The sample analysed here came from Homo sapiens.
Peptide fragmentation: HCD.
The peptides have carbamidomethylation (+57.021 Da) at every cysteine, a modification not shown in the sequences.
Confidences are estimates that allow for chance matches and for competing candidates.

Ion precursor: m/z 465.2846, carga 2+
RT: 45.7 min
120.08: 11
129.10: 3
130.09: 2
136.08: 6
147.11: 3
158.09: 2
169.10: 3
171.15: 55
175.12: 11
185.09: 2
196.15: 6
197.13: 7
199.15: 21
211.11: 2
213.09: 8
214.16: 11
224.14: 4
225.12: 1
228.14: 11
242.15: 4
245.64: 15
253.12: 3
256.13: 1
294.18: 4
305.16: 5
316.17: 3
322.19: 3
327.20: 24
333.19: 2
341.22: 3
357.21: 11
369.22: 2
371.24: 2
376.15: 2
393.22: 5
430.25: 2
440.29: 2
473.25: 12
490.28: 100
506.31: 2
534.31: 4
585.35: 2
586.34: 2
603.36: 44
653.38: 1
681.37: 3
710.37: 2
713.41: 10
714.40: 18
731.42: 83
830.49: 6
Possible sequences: {"VVQLPAFR": 0.99}
Mass error: +5.6 ppm | Bonds covered: 7 of 7 | Protein: LLGL scribble cell polarity complex component 2 (LLGL2, Q6P1M3) | Protein's organism: Homo sapiens | Order not fixed by the main ion series: none
Explained peaks: imm(F) (120.08), y1-NH3 (158.09), internal-PA (169.10), a2 (171.15), y1 (175.12), b2 (199.15), internal-QL-CO (214.16), internal-VQ (228.14), internal-QL (242.15), y4++ (245.64), y2-NH3 (305.16), internal-PAF (316.17), y2 (322.19), b3 (327.20), internal-VQL (341.22), y3 (393.22), b4 (440.29), y4-NH3 (473.25), y4 (490.28), y5-NH3 (586.34), y5 (603.36), y6-NH3 (714.40), y6 (731.42), y7 (830.49)